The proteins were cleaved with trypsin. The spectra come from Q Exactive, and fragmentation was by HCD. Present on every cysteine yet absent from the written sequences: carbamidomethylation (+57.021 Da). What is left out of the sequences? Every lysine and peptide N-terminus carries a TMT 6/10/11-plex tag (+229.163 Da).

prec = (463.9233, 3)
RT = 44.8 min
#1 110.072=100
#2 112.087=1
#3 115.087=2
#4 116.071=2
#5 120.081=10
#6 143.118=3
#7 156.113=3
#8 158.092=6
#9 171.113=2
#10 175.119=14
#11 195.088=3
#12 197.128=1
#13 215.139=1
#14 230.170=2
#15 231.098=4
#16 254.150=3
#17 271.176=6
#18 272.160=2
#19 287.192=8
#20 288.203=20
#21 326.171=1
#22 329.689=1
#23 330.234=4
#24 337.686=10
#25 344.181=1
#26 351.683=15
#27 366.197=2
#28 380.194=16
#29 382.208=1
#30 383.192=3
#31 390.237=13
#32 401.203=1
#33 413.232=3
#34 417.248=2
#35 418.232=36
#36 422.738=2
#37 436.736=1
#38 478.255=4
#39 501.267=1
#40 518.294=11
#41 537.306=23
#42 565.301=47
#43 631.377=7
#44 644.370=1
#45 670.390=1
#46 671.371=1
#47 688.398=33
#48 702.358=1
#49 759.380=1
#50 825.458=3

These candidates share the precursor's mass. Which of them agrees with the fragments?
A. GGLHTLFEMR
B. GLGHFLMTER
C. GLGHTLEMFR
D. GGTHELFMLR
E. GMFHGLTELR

Best fit: E

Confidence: 99%
Fragment assignments:
175.119  y1
288.203  y2
417.248  y3
518.294  y4
631.377  y5
688.398  y6
825.458  y7
413.232  y7++
287.192  b1
418.232  b2
565.301  b3
702.358  b4
351.683  b4++
759.380  b5
380.194  b5++
436.736  b6++
158.092  y1-NH3
271.176  y2-NH3
501.267  y4-NH3
670.390  y6-H2O
671.371  y6-NH3
478.255  b7-H2O++
390.237  a2
537.306  a3
143.118  internal GL-CO
171.113  internal GL
195.088  internal HG
197.128  internal LT-H2O
215.139  internal LT
231.098  internal TE
254.150  internal GLT-H2O
272.160  internal GLT
326.171  internal LTE-H2O
344.181  internal LTE
401.203  internal GLTE
110.072  immonium H
112.087  immonium R-NH3
120.081  immonium F
230.170  tag ion